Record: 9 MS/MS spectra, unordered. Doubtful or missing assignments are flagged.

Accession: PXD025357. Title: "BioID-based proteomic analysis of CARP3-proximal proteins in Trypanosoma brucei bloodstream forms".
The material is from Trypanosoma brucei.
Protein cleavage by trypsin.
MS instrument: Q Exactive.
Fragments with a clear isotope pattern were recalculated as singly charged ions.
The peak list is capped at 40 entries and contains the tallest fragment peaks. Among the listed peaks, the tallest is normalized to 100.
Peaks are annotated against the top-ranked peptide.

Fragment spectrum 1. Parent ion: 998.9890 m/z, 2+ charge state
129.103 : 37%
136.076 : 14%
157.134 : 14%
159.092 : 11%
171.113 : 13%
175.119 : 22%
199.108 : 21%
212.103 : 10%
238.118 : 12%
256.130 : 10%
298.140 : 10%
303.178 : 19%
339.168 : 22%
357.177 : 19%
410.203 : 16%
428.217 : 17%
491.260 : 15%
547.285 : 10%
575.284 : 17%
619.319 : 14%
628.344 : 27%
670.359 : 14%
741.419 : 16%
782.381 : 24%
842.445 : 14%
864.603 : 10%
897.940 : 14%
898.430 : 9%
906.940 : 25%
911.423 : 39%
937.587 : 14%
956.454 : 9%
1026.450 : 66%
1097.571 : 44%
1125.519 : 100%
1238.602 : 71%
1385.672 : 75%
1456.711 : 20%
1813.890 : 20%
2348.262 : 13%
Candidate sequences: unknown
Measured neutral mass: 1995.963 Da

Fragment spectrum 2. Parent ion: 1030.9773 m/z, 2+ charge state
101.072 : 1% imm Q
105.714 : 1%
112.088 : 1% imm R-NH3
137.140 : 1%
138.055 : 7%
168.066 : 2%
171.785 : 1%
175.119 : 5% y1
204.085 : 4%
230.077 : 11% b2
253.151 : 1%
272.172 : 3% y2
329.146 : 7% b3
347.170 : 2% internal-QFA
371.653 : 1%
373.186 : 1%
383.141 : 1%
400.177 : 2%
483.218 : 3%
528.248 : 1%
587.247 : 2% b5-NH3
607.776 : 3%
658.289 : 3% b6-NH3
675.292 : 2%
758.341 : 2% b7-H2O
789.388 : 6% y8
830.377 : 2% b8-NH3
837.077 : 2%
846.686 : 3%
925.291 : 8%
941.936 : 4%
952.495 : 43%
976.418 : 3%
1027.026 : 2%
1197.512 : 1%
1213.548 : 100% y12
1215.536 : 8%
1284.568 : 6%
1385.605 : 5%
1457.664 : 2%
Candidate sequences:
1. DNVQFATAPPDDSSNAASPR via the M+1 peak [fairly high]
Modifications: none; Backbone bonds with an ion: 6 of 19; Measured neutral mass: 2059.940 Da (M+1 peak)

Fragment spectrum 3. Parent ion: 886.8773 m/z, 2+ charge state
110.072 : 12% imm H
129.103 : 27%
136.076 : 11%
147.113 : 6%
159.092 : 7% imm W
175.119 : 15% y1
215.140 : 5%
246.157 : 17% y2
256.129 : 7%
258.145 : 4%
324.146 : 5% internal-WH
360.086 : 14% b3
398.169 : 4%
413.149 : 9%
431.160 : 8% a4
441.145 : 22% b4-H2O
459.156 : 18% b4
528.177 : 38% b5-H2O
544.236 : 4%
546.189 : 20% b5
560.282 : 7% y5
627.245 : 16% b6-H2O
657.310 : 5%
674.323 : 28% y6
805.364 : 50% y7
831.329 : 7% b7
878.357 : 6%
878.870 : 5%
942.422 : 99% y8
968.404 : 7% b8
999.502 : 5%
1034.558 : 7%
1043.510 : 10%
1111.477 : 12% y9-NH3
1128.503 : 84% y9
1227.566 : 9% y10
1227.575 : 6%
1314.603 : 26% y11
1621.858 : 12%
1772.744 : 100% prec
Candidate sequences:
1. C[+39.9949]ESVSVWHMNANEAR [medium]
Measured neutral mass: 1771.740 Da

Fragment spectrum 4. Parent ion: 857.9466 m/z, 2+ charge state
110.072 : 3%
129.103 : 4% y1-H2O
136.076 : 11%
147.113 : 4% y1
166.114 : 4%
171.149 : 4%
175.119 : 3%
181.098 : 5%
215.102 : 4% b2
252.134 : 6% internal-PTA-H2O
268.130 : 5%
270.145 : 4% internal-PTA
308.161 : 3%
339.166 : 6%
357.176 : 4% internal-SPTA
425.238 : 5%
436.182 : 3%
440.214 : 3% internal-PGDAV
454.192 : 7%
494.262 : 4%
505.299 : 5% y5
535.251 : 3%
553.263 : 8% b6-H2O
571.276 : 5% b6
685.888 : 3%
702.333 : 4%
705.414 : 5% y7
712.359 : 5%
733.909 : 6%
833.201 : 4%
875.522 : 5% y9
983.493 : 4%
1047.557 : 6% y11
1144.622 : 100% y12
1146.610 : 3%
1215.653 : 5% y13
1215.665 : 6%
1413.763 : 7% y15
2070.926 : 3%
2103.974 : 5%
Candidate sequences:
1. VDSPTAPGDAVSITSGIK [medium]
Measured neutral mass: 1713.879 Da

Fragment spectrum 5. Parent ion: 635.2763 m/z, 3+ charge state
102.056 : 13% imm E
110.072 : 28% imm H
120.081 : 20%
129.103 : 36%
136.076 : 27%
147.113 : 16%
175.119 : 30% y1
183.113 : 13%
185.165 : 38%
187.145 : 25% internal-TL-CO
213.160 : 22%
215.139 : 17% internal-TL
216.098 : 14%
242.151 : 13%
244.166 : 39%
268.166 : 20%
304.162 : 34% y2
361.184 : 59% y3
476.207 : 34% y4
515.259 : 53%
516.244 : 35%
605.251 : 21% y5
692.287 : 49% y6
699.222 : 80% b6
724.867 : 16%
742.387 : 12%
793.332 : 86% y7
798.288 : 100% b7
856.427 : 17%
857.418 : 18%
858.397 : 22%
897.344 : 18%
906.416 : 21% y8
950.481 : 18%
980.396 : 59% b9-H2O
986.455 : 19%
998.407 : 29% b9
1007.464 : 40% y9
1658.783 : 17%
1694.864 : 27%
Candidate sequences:
1. HEDDSDVVTLTSEN[+0.9840]GER [high]
Modifications: deamidation on N14; Error: -0.4 ppm; Backbone bonds with an ion: 11 of 16; Measured neutral mass: 1902.807 Da

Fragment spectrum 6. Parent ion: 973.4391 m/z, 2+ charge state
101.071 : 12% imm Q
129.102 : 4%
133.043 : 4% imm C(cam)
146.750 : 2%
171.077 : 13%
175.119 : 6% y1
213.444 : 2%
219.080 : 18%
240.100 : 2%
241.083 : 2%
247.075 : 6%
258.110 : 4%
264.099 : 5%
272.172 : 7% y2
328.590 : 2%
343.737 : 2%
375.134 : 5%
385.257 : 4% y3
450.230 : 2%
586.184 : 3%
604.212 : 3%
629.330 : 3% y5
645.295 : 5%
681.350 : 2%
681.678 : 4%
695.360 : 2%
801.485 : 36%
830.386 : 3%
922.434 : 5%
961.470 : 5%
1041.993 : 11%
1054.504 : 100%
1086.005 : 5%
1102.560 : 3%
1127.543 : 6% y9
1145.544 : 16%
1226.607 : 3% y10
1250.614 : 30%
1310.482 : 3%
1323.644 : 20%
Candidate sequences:
1. ETC[+57.0215]GSSPVNQQQEDLPR via the M+1 peak [fairly high]
Modifications: carbamidomethylation on C3; Backbone bonds with an ion: 6 of 16; Measured neutral mass: 1944.864 Da (M+1 peak)

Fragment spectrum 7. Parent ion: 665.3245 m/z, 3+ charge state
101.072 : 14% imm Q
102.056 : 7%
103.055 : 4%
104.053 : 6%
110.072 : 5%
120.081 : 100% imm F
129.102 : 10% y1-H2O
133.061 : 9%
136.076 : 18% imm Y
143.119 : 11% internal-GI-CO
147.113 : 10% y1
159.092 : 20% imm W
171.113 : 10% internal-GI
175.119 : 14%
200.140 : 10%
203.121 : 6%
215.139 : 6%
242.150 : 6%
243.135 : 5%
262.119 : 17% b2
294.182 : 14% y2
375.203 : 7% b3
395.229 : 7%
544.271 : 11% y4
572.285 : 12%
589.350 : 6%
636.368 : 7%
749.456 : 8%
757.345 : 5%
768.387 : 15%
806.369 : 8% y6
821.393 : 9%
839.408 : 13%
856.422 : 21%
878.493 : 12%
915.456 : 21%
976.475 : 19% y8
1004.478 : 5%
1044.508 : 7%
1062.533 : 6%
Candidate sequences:
1. FNIWDNVQGIDFSYFK via the M+1 peak [fairly high]
Modifications: none; Backbone bonds with an ion: 7 of 15; Measured neutral mass: 1992.952 Da (M+1 peak)

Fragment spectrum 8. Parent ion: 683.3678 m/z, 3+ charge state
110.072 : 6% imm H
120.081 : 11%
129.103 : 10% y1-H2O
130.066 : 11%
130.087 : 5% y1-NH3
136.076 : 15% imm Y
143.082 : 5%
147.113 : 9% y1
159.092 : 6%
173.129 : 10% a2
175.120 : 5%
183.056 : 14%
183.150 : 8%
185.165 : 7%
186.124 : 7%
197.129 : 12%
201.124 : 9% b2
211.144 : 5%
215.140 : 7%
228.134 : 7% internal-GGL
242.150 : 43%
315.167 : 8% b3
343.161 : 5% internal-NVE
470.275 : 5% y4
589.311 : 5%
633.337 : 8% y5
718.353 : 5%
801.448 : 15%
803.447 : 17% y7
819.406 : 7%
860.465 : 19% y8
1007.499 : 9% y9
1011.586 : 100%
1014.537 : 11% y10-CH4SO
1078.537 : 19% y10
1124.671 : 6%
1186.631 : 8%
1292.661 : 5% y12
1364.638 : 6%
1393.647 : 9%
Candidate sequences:
1. LSNVEIVTIAM[+15.9949]GGLYSHVK via the M+1 peak [high]
Modifications: oxidation on M11; Backbone bonds with an ion: 10 of 18; Measured neutral mass: 2047.082 Da (M+1 peak)

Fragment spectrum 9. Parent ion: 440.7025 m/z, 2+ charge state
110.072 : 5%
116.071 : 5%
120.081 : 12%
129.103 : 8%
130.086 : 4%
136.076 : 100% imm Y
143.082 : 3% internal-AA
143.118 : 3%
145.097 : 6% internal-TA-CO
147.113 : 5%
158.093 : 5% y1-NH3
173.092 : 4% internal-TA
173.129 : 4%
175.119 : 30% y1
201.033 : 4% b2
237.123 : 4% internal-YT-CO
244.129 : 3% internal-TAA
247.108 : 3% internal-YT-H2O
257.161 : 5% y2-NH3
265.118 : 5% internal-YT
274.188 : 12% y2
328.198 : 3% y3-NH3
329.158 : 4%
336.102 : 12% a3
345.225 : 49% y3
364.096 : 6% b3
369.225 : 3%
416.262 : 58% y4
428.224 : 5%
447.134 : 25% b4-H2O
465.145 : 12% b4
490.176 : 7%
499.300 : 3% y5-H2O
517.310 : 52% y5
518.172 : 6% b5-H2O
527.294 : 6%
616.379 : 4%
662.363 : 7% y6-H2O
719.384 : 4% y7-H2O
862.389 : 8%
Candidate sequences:
1. C[+39.9949]GYTAAVR [medium]
Measured neutral mass: 879.390 Da